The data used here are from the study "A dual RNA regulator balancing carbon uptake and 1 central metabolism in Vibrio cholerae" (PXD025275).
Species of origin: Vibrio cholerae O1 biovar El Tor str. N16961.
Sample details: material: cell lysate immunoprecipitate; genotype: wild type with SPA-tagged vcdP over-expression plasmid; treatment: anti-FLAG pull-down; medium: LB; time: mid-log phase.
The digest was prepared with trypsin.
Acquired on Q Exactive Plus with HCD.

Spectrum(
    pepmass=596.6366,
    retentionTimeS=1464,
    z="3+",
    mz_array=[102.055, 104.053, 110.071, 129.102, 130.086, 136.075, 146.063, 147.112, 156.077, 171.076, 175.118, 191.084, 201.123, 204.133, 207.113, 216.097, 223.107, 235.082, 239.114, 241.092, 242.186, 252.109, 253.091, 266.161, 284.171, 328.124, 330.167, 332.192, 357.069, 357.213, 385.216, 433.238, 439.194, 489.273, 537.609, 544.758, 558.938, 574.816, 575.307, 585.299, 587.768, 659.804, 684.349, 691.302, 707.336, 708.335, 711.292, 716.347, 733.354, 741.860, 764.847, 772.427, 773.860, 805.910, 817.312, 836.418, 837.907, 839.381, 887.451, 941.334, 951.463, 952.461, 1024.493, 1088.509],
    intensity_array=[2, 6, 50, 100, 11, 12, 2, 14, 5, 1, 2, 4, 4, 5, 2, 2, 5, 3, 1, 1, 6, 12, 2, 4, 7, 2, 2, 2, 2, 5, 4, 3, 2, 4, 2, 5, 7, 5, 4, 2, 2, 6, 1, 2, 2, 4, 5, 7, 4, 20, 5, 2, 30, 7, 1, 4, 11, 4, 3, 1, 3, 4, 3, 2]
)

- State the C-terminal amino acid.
  Lysine, symbol K.

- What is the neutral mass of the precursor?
  1786.888 Da, calculated as (m/z − 1.00728) × 3.

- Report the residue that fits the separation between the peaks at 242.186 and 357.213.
  Between the peaks lies a gap of 115.027, matching aspartate (D), for which the residue mass is 115.027.

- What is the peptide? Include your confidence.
  IKDLTEHDKQM(ox)TQGK
ID confidence: almost certain, 99%

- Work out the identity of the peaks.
  129.10: y1-H2O, 110.07: imm H, 773.86: y13++, 741.86: y13-CH4SO++, 147.11: y1, 837.91: y14++, 130.09: y1-NH3, 558.94: y14+++, 716.35: y12++, 805.91: y14-CH4SO++, 659.80: y11++, 104.05: imm M, 242.19: b2, 544.76: y9++, 764.85: y13-H2O++, 357.21: b3, 204.13: y2, 708.34: y6, 952.46: y8 isotope, 433.24: y4, 887.45: y8-CH4SO, 951.46: y8, 102.06: imm E, 253.09: internal HD, 691.30: y6-NH3, 332.19: y3, 1088.51: y9, 707.34: y12-H2O++, 772.43: y7-CH4SO, 330.17: internal DLT, 684.35: y12-CH4SO++